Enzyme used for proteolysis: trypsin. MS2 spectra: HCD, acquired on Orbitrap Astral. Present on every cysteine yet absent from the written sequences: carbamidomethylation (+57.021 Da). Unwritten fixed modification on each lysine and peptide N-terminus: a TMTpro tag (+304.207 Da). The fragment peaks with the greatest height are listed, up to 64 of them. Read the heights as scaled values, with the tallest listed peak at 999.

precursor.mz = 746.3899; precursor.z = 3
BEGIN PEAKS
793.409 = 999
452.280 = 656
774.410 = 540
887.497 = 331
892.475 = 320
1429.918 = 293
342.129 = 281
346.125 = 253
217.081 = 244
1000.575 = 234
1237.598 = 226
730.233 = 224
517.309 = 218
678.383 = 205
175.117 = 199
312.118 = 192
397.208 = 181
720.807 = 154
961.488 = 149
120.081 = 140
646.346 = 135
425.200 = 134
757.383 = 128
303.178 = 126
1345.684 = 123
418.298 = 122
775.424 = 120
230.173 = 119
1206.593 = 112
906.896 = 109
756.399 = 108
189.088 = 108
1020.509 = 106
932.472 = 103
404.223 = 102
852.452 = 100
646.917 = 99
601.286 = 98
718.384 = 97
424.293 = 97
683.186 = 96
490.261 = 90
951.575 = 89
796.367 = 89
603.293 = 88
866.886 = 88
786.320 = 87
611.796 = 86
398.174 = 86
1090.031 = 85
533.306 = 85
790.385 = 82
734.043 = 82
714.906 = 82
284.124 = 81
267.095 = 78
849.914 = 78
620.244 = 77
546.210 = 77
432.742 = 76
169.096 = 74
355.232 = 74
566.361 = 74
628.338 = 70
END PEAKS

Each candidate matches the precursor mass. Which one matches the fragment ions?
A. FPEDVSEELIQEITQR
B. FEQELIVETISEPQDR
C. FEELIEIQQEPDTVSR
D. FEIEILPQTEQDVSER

A fits best. The matched b and y ions number 14 for A, 2 for B, 2 for C and 3 for D.

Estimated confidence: confident
Ion assignments: immonium F at 120.081 | y1 at 175.117 | SE-CO internal at 189.088 | SE internal at 217.081 | y2 at 303.178 | PED internal at 342.129 | SEE internal at 346.125 | LIQ internal at 355.232 | y3 at 404.223 | a1 at 424.293 | b1 at 452.280 | y4 at 517.309 | y5-H2O at 628.338 | y5 at 646.346 | b3 at 678.383 | y6-H2O at 756.399 | y6-NH3 at 757.383 | y6 at 774.410 | b4 at 793.409 | y7 at 887.497 | b5 at 892.475 | b6-H2O at 961.488 | y8 at 1000.575 | b8 at 1237.598 | y11 at 1345.684